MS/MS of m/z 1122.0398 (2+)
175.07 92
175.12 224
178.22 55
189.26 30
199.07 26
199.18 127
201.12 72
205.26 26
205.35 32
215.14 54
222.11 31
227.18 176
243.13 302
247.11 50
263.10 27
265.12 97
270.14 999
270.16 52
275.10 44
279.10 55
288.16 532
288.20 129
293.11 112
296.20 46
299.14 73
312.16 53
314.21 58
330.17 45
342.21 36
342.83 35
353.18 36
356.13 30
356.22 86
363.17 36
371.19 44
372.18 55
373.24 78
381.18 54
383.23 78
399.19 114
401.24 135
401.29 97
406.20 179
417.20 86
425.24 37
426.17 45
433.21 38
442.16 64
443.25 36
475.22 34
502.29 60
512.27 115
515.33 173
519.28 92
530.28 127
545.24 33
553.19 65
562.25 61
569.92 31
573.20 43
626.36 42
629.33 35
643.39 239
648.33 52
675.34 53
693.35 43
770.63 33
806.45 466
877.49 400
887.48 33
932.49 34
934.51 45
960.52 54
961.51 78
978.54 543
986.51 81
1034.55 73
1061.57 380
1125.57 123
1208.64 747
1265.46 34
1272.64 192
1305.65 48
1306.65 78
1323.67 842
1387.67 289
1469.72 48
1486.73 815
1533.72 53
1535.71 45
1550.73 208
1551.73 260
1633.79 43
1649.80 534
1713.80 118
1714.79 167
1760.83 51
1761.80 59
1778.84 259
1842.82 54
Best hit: SSLLEYYDFM[Oxidation]TAYQNLLR (prob. 0.99)
Formula: C102H151N23O32S
Bond coverage: 16 of 17
Protein: Candidate dextranase Glycoside hydrolase family 66 (Fjoh_4431, A5FBI2)
Position in protein: 445-462
Neutral mass: 2242.065 Da
Peak assignments: 175.12 y1 | 288.20 y2 | 401.29 y3 | 515.33 y4 | 643.39 y5 | 806.45 y6 | 877.49 y7 | 978.54 y8 | 1125.57 y9 | 1272.64 y10 | 1387.67 y11 | 1550.73 y12 | 1713.80 y13 | 175.07 b2 | 288.16 b3 | 401.24 b4 | 530.28 b5 | 693.35 b6 | 626.36 y5-NH3 | 960.52 y8-H2O | 961.51 y8-NH3 | 1061.57 y9-CH4SO | 1208.64 y10-CH4SO | 1323.67 y11-CH4SO | 1486.73 y12-CH4SO | 1649.80 y13-CH4SO | 1778.84 y14-CH4SO | 270.14 b3-H2O | 383.23 b4-H2O | 512.27 b5-H2O | 675.34 b6-H2O | 373.24 a4 | 502.29 a5 | 199.18 int. LL-CO | 201.12 int. SL | 215.14 int. LE-CO | 227.18 int. LL | 243.13 int. LE | 263.10 int. DF | 265.12 int. EY-CO | 275.10 int. EY-H2O | 279.10 int. YD | 293.11 int. EY | 296.20 int. SLL-H2O | 314.21 int. SLL | 356.22 int. LLE | 363.17 int. AYQ | 406.20 int. LEY | 426.17 int. YDF | 442.16 int. YYD | 443.25 int. SLLE | 519.28 int. LLEY | 573.20 int. YDFM[Oxidation] | 1551.73 y12 iso1 | 1714.79 y13 iso1

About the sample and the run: The sample was obtained from Flavobacterium johnsoniae UW101. Sample details: strain: UW101; extract: SDS-PAGE gel bands, trypsin digest. The digestion used trypsin. Instrument used: Orbitrap Fusion Lumos.